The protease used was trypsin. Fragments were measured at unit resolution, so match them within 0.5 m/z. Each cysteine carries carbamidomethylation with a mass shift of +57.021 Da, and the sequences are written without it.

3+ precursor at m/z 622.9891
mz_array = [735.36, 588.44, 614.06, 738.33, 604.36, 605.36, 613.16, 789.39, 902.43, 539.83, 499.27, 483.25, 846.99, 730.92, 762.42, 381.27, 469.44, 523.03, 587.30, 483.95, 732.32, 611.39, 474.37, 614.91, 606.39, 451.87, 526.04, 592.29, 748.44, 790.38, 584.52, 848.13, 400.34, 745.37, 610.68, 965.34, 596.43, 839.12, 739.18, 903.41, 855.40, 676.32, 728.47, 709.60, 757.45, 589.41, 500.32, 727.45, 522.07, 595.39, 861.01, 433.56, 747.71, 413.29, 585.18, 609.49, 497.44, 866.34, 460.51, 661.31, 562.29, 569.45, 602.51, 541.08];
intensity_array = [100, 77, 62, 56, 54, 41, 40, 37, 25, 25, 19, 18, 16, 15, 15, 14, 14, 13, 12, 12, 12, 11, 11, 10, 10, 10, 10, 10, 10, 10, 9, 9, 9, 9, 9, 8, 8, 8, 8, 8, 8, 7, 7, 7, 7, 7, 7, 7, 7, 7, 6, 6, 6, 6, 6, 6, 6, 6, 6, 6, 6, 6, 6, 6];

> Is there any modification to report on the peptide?
No reportable modification.

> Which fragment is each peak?
b7-H2O: 735.36
y5: 604.36
y7: 789.39
y8: 902.43
b10^2+: 539.83
b9^2+: 483.25
y6: 732.32
b9-H2O^2+: 474.37
y8^2+: 451.87
y7 13C: 790.38
y8 13C: 903.41
b16^2+: 861.01
b8: 866.34

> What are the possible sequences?
HVTKGDDLVIGQAQEEK - 99%

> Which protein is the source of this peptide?
Heat shock 70 kDa protein 12A (CGI_10004820, K1Q4I4), residues 357 to 373.